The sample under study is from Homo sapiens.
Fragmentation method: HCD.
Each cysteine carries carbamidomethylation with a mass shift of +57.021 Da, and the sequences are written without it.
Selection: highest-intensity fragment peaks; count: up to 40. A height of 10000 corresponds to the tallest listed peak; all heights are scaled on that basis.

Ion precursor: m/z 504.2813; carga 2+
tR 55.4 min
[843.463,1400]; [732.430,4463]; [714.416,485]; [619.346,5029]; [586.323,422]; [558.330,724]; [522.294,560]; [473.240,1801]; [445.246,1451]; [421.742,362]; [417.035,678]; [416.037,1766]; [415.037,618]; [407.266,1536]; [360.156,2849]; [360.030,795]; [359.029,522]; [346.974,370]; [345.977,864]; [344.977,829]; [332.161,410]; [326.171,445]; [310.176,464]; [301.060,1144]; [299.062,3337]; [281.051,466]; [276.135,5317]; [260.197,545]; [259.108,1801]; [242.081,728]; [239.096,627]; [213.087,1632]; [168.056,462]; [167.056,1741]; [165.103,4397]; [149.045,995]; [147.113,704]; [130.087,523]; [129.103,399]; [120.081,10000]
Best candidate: FQLPDFLK
Assignment confidence: 99%
Calculated mass: 1006.5488 Da | Precursor mass error: -0.7 ppm | Intensity explained: 63% | Backbone bonds with an ion: 6 of 7 | Source protein: Protein-tyrosine sulfotransferase 1 (TPST1, O60507) | Organism: Homo sapiens
Fragment annotation: 147.113 [y1+], 260.197 [y2+], 407.266 [y3+], 522.294 [y4+], 619.346 [y5+], 310.176 [y5++], 732.430 [y6+], 276.135 [b2+], 129.103 [y1-H2O+], 130.087 [y1-NH3+], 714.416 [y6-H2O+], 843.463 [y7-NH3+], 421.742 [y7-H2O++], 259.108 [b2-NH3+], 213.087 [internal PD], 326.171 [internal LPD], 360.156 [internal PDF], 473.240 [internal LPDF], 120.081 [imm F]